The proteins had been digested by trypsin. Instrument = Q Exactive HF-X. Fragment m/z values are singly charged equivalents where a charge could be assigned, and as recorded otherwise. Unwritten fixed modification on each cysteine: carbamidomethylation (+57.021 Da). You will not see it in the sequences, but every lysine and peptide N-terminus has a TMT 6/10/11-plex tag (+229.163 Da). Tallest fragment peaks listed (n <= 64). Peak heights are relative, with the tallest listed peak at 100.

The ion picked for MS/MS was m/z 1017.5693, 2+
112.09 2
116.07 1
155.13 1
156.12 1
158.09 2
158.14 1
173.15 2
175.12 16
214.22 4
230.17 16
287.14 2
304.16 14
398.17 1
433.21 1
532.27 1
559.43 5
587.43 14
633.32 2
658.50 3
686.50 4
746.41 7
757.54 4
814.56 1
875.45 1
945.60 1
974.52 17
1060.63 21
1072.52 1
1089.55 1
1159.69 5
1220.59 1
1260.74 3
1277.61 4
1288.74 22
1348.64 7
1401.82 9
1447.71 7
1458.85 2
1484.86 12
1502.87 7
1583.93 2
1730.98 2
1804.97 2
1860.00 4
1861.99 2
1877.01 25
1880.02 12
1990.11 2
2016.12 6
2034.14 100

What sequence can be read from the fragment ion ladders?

Precursor (2+) at m/z 1017.5693: neutral mass 2033.124 Da.

Beginning at water plus a proton (19.018), read the y ions from the C-terminus:
y1 175.12: +156.10 = R
y2 304.16: +129.04 = E
y3 433.21: +129.05 = E
y4 532.27: +99.06 = V
y5 633.32: +101.05 = T
y6 746.41: +113.09 = L/I
y7 875.45: +129.04 = E
y8 974.52: +99.07 = V
y9 1089.55: +115.03 = D
y10 1220.59: +131.04 = M
y11 1277.61: +57.02 = G
y12 1348.64: +71.03 = A
y13 1447.71: +99.07 = V
Step from the last y ion to MH+: 586.42 = K(+229.16) with the terminal +229.16

b-ion series, N-terminus onward, starting at 1.007 (a proton):
b1 587.43: +586.42 = K(+229.16) with the terminal +229.16
b2 686.50: +99.07 = V
b3 757.54: +71.04 = A
b4 814.56: +57.02 = G
b5 945.60: +131.04 = M
b6 1060.63: +115.03 = D
b7 1159.69: +99.06 = V
b8 1288.74: +129.05 = E
b9 1401.82: +113.08 = L/I
b10 1502.87: +101.05 = T
b12 1730.98: +228.11 = a mass that would fit D + L/I, or E + V, or M + P
Last b -> MH+ - H2O (whole peptide): 285.14 = a mass that would fit E + R, or V + W

Answer: the peptide is KVAGMDVELTVEER, with calculated mass 2033.123 Da. These steps cannot tell L from I.

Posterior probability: 0.99
Ions assigned:
112.09 → immonium R-NH3
158.09 → y1-NH3
175.12 → y1
230.17 → tag ion
287.14 → y2-NH3
304.16 → y2
433.21 → y3
532.27 → y4
559.43 → a1
587.43 → b1
633.32 → y5
658.50 → a2
686.50 → b2
746.41 → y6
757.54 → b3
814.56 → b4
875.45 → y7
945.60 → b5
974.52 → y8
1060.63 → b6
1072.52 → y9-NH3
1089.55 → y9
1159.69 → b7
1220.59 → y10
1260.74 → a8
1277.61 → y11
1288.74 → b8
1348.64 → y12
1401.82 → b9
1447.71 → y13
1484.86 → b10-H2O
1502.87 → b10
1583.93 → b11-H2O
1730.98 → b12
2034.14 → prec